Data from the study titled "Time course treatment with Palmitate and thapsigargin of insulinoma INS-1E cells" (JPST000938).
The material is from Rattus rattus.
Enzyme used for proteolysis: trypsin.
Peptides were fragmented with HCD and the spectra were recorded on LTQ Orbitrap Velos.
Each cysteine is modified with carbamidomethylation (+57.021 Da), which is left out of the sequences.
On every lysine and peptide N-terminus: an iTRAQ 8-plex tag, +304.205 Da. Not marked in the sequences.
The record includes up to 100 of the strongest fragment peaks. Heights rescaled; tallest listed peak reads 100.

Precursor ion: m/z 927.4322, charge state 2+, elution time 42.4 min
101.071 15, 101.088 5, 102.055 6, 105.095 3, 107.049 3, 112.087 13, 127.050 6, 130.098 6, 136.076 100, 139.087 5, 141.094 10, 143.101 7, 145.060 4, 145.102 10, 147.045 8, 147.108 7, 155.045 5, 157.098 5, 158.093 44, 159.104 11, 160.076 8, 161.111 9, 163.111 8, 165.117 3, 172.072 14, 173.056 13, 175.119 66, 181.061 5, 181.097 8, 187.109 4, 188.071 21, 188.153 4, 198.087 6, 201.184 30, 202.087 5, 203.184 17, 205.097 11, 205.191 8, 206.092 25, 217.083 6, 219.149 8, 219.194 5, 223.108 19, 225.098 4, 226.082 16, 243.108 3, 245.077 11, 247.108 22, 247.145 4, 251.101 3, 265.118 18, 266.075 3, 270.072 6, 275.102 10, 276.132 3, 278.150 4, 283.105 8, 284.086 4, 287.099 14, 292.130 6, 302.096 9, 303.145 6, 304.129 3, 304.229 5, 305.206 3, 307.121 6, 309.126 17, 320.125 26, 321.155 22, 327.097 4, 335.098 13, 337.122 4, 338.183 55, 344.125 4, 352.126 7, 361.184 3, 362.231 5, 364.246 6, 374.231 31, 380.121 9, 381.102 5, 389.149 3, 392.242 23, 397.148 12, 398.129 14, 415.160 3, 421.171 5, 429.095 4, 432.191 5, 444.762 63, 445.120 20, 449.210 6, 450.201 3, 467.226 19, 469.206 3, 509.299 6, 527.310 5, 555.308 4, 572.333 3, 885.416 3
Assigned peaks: 175.119 y1+; 338.183 y2+; 467.226 y3+; 885.416 y7+; 392.242 b1+; 555.308 b2+; 158.093 y1-NH3+; 321.155 y2-NH3+; 449.210 y3-H2O+; 450.201 y3-NH3+; 364.246 a1+; 527.310 a2+; 284.086 internal GDE-H2O; 287.099 internal NGD; 302.096 internal GDE; 320.125 internal FGD; 415.160 internal QNGD; 101.071 immonium Q; 102.055 immonium E; 112.087 immonium R-NH3; 136.076 immonium Y
Possible sequences: {"SYQNGDVFGDEYR": 0.99}
PTMs: only the fixed ones
Calculated mass: 1852.8535 Da
Precursor error: -1.9 ppm
Matched intensity: 38%
Backbone bonds with an ion: 6 of 12
Protein: Proliferation-inducing protein 13 (C13h1orf21, A6ICT2)
Precursor neutral mass: 1852.850 Da
Order not fixed by the main ion series: Q3-D6, V7-D10